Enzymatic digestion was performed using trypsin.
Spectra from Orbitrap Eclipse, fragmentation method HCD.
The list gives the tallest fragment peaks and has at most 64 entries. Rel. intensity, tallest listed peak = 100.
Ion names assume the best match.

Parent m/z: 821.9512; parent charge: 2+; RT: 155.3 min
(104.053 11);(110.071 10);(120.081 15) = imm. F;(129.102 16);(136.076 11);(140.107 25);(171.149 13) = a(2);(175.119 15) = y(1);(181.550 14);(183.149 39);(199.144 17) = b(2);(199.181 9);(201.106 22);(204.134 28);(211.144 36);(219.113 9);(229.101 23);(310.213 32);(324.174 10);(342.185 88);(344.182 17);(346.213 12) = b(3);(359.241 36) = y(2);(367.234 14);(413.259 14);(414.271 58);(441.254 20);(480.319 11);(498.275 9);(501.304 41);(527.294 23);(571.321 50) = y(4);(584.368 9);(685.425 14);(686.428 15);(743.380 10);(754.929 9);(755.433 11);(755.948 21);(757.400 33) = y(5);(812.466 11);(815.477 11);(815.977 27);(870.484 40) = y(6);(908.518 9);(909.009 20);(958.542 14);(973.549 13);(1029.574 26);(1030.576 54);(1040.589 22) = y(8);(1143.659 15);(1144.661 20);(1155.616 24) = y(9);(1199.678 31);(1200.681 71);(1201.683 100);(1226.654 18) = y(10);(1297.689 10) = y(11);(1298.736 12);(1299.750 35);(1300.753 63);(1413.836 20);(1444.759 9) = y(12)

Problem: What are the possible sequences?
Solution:
1. VVFAADGILWPDK(prop)R, 90%

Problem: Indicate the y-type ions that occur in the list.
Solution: y1, y2, y4, y5, y6, y8, y9, y10, y11 and y12.

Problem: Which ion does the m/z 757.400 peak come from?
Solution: m/z 757.400 corresponds to y(5), i.e. the last 5 residues (WPDKR), charge 1+.

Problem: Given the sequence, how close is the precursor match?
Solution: Calculated m/z 821.9512 implies an error of 0.0 ppm.